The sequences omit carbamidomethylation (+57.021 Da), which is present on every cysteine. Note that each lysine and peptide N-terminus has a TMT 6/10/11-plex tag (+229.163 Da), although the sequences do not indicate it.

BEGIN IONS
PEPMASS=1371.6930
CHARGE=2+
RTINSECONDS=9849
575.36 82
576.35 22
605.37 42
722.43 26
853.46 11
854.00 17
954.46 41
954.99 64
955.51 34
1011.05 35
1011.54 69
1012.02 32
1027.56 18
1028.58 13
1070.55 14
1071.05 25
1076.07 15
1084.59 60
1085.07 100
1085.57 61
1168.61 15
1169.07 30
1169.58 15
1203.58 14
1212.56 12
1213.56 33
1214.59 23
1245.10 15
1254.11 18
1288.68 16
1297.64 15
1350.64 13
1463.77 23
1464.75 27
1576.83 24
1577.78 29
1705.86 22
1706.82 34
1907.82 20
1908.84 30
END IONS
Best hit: LFDQFFGEHLLESDLFPASTSL
P(correct): 99%
PTMs: only the fixed ones | Molecular formula: C126[13C]4H189N26[15N]O38 | Matched intensity: 47% | Bond coverage: 12 of 21 | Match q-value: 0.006 | Source protein: Alpha-crystallin B chain (CRYAB, P02510) | Residues: 23-44 | Termini: one end was not made by the enzyme | Residues whose order the peaks leave open: L1-D3, Q4-F6, S13-D14, P17-A18, S19-L22
Fragment matches: {"575.36": "y6", "576.35": "y6 isotope", "605.37": "b3", "722.43": "y7", "853.46": "b12²⁺", "954.46": "b14²⁺", "1011.05": "b15²⁺", "1027.56": "b6", "1028.58": "b6 isotope", "1084.59": "b7", "1169.07": "b18²⁺", "1213.56": "b8", "1214.59": "b8 isotope", "1350.64": "b9", "1463.77": "b10", "1576.83": "b11", "1577.78": "b11 isotope", "1705.86": "b12", "1907.82": "b14"}

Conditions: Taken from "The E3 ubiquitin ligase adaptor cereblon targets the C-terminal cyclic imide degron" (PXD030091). The study covers Homo sapiens and Bos taurus. The study maps C-terminal cyclic imide post-translational modifications in proteins and tests whether the E3 ligase adaptor cereblon recognises them as degrons. Proteomes of tissues (red blood cells, bovine lens) and human cell lines were profiled by TMT-labelled quantitative proteomics to see how cereblon regulates these modifications globally. Experimental condition: material: eye lens; extract: tryptic peptides, high-pH reversed-phase fraction; fraction: 4. Peptides were generated by digestion with trypsin. Instrument: Orbitrap Fusion Lumos; fragmentation: CID. The fragment scans are low resolution (about ±0.5 m/z).